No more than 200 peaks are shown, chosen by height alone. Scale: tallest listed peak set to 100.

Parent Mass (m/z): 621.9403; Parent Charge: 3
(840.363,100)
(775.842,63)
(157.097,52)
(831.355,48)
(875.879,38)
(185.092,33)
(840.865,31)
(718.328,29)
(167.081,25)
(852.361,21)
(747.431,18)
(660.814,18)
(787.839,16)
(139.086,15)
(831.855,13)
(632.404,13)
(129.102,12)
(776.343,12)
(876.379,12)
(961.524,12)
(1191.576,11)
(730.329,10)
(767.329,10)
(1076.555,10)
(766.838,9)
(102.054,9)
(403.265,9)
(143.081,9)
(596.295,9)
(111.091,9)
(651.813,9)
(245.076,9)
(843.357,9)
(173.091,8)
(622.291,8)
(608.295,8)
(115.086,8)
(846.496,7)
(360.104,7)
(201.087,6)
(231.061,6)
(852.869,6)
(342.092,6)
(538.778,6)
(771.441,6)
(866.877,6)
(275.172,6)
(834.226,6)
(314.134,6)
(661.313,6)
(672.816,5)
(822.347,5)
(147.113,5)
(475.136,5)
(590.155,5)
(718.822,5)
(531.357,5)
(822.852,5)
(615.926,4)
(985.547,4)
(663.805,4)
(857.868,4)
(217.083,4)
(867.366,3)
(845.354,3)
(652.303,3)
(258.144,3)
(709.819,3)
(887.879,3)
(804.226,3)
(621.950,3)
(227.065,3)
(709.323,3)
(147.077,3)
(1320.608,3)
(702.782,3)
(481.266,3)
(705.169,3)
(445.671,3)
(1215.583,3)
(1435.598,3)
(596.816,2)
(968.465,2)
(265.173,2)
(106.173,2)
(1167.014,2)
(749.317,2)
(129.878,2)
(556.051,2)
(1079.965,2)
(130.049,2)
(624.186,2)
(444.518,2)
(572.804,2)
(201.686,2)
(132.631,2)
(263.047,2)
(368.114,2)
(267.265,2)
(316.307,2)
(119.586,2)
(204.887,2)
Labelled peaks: y1 +K at 147.113, y2 +Q at 275.172, y3 +K at 403.265, y4 +K at 531.357, y5 +T at 632.404, y6 +D at 747.431, y7 +V at 846.496, y8 +D at 961.524, y8++ at 481.266, y9 +D at 1076.555, y9++ at 538.778, y10 +D at 1191.576, y10++ at 596.295, y11 +E at 1320.608, y11++ at 660.814, y12++ +D at 718.328, y13++ +D at 775.842, y14++ +E at 840.363, y15++ +A at 875.879, b2 +(ac)-AA at 185.092, b3 +E at 314.134, y1-H2O at 129.102, y2-NH3 at 258.144, y11-H2O++ at 651.813, y11-NH3++ at 652.303, y12-H2O++ at 709.323, y12-NH3++ at 709.819, y13-H2O++ at 766.838, y13-NH3++ at 767.329, y14-H2O++ at 831.355, y15-H2O++ at 866.877, y15-NH3++ at 867.366, b2-H2O at 167.081, a2 at 157.097, parent-H2O+++ at 615.926, int AE-CO at 173.091, int AE at 201.087, int ED-H2O at 227.065, int DD at 231.061, int ED at 245.076, int EDD-H2O at 342.092, int EDD at 360.104, immonium E at 102.054, y11++ iso1 at 661.313, y13++ iso1 at 776.343, y14-H2O++ iso1 at 831.855, y14++ iso1 at 840.865, y15++ iso1 at 876.379
Match: (ac)-AAEDDEDDDVDTKKQK (confidence 99%)
Mods: acetylation on the N-terminus | Share of listed intensity explained: 74% | Bonds covered: 15 of 15 | Organism: Homo sapiens

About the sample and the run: Sampled organism(s): Homo sapiens. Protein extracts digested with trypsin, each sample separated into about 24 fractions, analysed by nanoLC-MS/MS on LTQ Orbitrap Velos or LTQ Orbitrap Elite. Proteolysis was carried out with trypsin. The technique used to fragment the peptides was HCD.